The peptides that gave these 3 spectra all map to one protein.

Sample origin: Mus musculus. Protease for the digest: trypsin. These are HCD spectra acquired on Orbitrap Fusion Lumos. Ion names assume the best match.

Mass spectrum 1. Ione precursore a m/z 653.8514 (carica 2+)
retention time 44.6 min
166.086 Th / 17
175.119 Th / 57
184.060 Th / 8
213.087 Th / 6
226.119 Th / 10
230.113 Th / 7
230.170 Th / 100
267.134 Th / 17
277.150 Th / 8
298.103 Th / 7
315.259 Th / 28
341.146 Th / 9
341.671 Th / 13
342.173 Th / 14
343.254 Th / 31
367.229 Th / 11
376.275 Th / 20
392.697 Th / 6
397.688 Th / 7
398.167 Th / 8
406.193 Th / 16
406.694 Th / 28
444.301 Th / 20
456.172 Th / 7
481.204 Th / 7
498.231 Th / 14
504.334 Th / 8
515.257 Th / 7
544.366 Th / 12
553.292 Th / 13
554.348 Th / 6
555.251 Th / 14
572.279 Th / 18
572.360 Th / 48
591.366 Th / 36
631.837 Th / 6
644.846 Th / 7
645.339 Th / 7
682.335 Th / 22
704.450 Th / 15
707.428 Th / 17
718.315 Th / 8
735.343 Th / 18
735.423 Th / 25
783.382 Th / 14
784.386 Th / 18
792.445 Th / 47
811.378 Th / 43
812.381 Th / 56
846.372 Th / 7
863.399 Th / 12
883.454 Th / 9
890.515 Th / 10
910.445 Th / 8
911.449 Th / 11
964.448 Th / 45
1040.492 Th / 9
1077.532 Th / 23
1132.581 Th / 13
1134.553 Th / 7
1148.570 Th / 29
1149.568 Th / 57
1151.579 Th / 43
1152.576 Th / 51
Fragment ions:
| m/z | ion |
|---|---|
| 175.119 | y1 +R |
| 515.257 | y4 +PQD |
| 572.279 | y5 +G |
| 735.343 | y6 +Y |
| 863.399 | y7 +Q |
| 964.448 | y8 +T |
| 343.254 | b1 +[TMT6plex]-L |
| 444.301 | b2 +T |
| 572.360 | b3 +Q |
| 735.423 | b4 +Y |
| 792.445 | b5 +G |
| 1132.581 | b8 +PQD |
| 498.231 | y4-NH3 |
| 555.251 | y5-NH3 |
| 718.315 | y6-NH3 |
| 846.372 | y7-NH3 |
| 554.348 | b3-H2O |
| 315.259 | a1 |
| 544.366 | a3 |
| 707.428 | a4 |
| 644.846 | prec-H2O^2 |
| 645.339 | prec-NH3^2 |
| 341.146 | int. PQD |
| 398.167 | int. GPQD |
| 230.170 | cleaved tag |
Best hit: [TMT6plex]-LTQYGPQDR
ID confidence: 0.99

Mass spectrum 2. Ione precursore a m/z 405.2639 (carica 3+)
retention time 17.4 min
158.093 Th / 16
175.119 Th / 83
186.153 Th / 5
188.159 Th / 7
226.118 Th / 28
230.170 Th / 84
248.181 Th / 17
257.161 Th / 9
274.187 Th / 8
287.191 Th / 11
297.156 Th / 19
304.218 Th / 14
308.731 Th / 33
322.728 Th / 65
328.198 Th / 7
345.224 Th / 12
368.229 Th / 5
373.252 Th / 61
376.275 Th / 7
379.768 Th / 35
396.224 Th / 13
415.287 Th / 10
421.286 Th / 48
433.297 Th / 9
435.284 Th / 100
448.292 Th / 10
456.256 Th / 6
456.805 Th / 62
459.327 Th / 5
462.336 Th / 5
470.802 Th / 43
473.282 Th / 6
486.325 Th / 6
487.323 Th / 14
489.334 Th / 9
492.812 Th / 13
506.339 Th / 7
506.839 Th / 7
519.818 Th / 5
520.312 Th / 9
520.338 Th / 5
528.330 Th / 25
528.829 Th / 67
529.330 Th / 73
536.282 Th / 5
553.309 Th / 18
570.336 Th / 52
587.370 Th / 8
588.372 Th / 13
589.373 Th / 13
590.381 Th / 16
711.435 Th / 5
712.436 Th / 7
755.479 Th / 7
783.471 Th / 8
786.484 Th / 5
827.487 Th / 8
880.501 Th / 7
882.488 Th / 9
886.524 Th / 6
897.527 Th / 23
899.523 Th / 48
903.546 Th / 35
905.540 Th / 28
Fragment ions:
| m/z | ion |
|---|---|
| 175.119 | y1 +R |
| 274.187 | y2 +V |
| 345.224 | y3 +A |
| 473.282 | y4 +Q |
| 570.336 | y5 +P |
| 287.191 | b1 +[TMT6plex]-G |
| 322.728 | b2^2 +K[TMT6plex] |
| 435.284 | b4^2 +PQ |
| 470.802 | b5^2 +A |
| 520.338 | b6^2 +V |
| 158.093 | y1-NH3 |
| 257.161 | y2-NH3 |
| 328.198 | y3-NH3 |
| 456.256 | y4-NH3 |
| 553.309 | y5-NH3 |
| 297.156 | int. PQA |
| 396.224 | int. PQAV |
| 230.170 | cleaved tag |
Best hit: [TMT6plex]-GK[TMT6plex]PQAVR
ID confidence: 0.99

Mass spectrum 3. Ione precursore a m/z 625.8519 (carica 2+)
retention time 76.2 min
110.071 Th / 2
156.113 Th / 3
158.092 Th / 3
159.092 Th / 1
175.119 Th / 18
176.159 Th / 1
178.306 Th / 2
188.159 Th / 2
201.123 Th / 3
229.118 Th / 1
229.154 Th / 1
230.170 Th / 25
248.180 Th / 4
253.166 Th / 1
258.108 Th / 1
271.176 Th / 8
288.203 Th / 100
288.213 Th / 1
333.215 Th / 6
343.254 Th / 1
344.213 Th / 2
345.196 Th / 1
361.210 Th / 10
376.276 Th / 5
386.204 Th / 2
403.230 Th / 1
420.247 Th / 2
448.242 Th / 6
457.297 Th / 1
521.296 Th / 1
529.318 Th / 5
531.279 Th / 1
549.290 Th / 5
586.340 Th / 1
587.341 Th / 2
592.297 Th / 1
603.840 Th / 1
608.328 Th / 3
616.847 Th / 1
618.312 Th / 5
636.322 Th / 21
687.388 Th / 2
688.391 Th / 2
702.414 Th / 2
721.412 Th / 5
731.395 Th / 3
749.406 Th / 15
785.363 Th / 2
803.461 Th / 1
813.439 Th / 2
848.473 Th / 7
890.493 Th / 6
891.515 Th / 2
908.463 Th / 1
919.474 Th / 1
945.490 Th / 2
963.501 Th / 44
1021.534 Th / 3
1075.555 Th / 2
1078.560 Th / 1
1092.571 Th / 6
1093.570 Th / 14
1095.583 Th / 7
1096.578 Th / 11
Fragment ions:
| m/z | ion |
|---|---|
| 175.119 | y1 +R |
| 288.203 | y2 +L |
| 403.230 | y3 +D |
| 702.414 | y6 +SIV |
| 803.461 | y7 +T |
| 890.493 | y8 +S |
| 361.210 | b1 +[TMT6plex]-M |
| 448.242 | b2 +S |
| 549.290 | b3 +T |
| 636.322 | b4 +S |
| 749.406 | b5 +I |
| 848.473 | b6 +V |
| 963.501 | b7 +D |
| 158.092 | y1-NH3 |
| 271.176 | y2-NH3 |
| 386.204 | y3-NH3 |
| 531.279 | b3-H2O |
| 618.312 | b4-H2O |
| 731.395 | b5-H2O |
| 945.490 | b7-H2O |
| 333.215 | a1 |
| 420.247 | a2 |
| 521.296 | a3 |
| 608.328 | a4 |
| 721.412 | a5 |
| 616.847 | prec-H2O^2 |
| 201.123 | int. SI |
| 229.118 | int. DL |
| 230.170 | cleaved tag |
Best hit: [TMT6plex]-MSTSIVDLR
ID confidence: 0.99

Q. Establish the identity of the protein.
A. Calcium-activated chloride channel regulator 1 (Clca1, Q9D7Z6).

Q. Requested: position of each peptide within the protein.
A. LTQYGPQDR (144-152), GKPQAVR (180-186), MSTSIVDLR (792-800).

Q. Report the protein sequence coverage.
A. They cover 3% of the protein, 25 of its 913 residues.